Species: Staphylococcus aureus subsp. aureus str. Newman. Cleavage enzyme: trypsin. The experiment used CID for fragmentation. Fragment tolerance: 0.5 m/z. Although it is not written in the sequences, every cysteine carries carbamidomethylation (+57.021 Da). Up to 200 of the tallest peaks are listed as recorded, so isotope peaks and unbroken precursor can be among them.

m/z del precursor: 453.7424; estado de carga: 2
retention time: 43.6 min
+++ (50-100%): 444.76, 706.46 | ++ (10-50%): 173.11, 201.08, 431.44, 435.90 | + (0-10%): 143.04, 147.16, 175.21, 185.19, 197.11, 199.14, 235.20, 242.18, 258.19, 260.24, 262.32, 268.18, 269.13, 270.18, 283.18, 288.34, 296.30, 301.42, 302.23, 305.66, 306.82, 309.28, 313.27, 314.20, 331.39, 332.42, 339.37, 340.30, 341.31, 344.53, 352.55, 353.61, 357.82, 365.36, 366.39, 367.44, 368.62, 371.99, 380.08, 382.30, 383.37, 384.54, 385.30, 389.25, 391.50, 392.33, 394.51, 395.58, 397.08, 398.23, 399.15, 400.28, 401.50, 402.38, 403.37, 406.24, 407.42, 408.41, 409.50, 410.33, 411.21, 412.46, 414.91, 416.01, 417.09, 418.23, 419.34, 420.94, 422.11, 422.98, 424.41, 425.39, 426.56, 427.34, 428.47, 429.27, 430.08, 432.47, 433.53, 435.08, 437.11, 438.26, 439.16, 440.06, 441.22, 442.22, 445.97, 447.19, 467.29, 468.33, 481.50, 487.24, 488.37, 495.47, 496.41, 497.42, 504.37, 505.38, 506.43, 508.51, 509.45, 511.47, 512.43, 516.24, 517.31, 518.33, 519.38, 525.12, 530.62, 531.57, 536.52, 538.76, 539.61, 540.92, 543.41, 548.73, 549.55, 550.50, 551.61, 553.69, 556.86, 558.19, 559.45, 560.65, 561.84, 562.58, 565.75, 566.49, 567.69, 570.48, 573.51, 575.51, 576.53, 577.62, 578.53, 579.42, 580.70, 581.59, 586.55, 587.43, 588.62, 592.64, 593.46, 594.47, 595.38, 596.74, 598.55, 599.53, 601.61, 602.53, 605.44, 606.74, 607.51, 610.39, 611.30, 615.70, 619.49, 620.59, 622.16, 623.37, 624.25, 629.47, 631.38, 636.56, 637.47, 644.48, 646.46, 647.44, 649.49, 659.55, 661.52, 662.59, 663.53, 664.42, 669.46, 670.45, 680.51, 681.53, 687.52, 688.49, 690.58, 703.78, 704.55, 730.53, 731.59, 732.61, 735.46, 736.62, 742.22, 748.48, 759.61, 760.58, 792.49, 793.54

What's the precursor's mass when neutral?
(m/z − 1.00728) × 2 = 905.470 Da.

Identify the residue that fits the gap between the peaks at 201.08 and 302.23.
The gap equals 101.15 and corresponds to threonine (T), which has a residue mass of 101.05.

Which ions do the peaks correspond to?
706.46 y6, 444.76 parent-H2O 2+, 173.11 a2, 201.08 b2, 605.44 y5, 242.18 y2-H2O, 353.61 y6 2+, 302.23 b3, 688.49 y6-H2O

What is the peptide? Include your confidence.
SITTDELK
Confidence in the match: high, 99%

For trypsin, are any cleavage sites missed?
No, none.